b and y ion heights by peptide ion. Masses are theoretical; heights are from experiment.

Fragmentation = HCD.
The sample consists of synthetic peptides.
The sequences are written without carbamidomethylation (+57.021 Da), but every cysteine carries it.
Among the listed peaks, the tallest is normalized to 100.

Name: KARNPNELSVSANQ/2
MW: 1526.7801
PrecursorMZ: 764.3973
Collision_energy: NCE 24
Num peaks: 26
147.076 21 y1+
200.139 4 b2+
261.119 44 y2+
332.156 13 y3+
356.240 6 b3+
419.188 40 y4+
470.283 10 b4+
505.773 8 b9++
518.257 8 y5+
555.307 15 b10++
598.823 19 b11++
605.289 16 y6+
634.341 34 b12++
681.379 4 b6+
691.363 100 b13++
718.373 10 y7+
810.422 20 b7+
847.416 3 y8+
923.506 27 b8+
1010.538 10 b9+
1058.511 6 y10+
1109.606 42 b10+
1196.638 9 b11+
1267.675 20 b12+
1381.718 6 b13+
1399.692 4 y13+

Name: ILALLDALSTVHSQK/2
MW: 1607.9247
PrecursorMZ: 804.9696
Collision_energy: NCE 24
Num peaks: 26
147.113 24 y1+
227.175 39 b2+
275.171 8 y2+
298.213 69 b3+
362.203 29 y3+
411.297 63 b4+
499.262 40 y4+
524.381 23 b5+
598.331 13 y5+
599.825 10 y11++
639.408 19 b6+
656.367 28 y12++
691.886 67 y13++
699.378 27 y6+
710.445 32 b7+
748.428 14 y14++
786.410 69 y7+
823.529 20 b8+
899.495 43 y8+
970.532 38 y9+
1085.559 100 y10+
1198.643 63 y11+
1247.736 13 b12+
1311.727 12 y12+
1334.768 8 b13+
1382.764 23 y13+

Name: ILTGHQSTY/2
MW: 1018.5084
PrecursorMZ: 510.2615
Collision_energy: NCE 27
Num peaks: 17
182.081 46 y1+
227.175 48 b2+
283.129 17 y2+
328.223 3 b3+
369.201 2 b7++
370.161 2 y3+
419.725 4 b8++
453.719 5 y8++
498.219 5 y4+
522.303 4 b5+
635.278 11 y5+
650.362 6 b6+
692.300 10 y6+
737.394 10 b7+
793.348 100 y7+
838.442 13 b8+
906.432 28 y8+

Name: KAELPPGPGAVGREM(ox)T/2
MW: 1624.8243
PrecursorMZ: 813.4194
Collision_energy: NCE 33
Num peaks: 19
200.139 8 b2+
329.182 9 b3+
442.266 31 b4+
467.227 4 y9++
495.737 1 y10++
539.319 5 b5+
544.264 11 y11++
592.790 100 y12++
609.266 5 y5+
649.332 1 y13++
693.393 2 b7+
708.334 3 y6+
836.393 2 y8+
933.446 6 y9+
990.467 7 y10+
1017.573 2 b11+
1087.520 23 y11+
1184.573 46 y12+
1297.657 2 y13+

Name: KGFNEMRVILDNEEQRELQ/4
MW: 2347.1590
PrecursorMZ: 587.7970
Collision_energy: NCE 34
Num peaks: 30
147.076 100 y1+
186.124 4 b2+
260.160 13 y2+
333.192 4 b3+
432.213 12 b7++
447.235 1 b4+
481.747 19 b8++
516.261 2 b13+++
538.289 49 b9++
545.304 22 y4+
576.278 5 b5+
594.832 28 b10++
652.345 69 b11++
653.995 16 b16+++
673.363 55 y5+
697.009 51 b17+++
709.366 50 b12++
734.704 17 b18+++
743.381 4 y12++
773.888 22 b13++
802.405 30 y6+
838.409 4 b14++
902.438 2 b15++
931.448 4 y7+
962.488 2 b8+
1045.010 4 b17++
1045.491 6 y8+
1075.572 3 b9+
1188.656 1 b10+
1303.683 2 b11+

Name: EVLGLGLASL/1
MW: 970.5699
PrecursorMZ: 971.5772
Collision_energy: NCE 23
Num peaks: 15
219.134 2 y2+
229.118 1 b2+
290.171 2 y3+
342.202 2 b3+
399.224 12 b4+
403.255 2 y4+
460.277 14 y5+
512.308 28 b5+
569.329 34 b6+
573.361 11 y6+
630.382 36 y7+
682.413 73 b7+
743.466 33 y8+
753.451 100 b8+
840.483 43 b9+

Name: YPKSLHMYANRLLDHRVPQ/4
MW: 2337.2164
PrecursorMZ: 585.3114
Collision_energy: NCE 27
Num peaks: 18
147.076 43 y1+
244.129 14 y2+
261.123 14 b2+
363.700 29 b6++
429.221 14 b7++
538.284 21 y13+++
568.296 29 b14+++
583.970 14 y14+++
636.358 36 y5+
650.676 21 y16+++
659.871 21 y11++
693.374 64 y17+++
725.725 100 y18+++
726.393 71 b6+
731.390 14 b18+++
741.402 57 y12++
806.922 43 y13++
975.510 7 y16++

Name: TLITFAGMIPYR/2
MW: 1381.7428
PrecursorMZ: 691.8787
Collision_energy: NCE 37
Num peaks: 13
175.119 20 y1+
215.139 100 b2+
328.223 10 b3+
338.182 2 y2+
429.271 5 b4+
435.235 43 y3+
548.319 13 y4+
679.360 9 y5+
736.381 65 y6+
807.418 65 y7+
954.487 50 y8+
1055.534 83 y9+
1168.618 30 y10+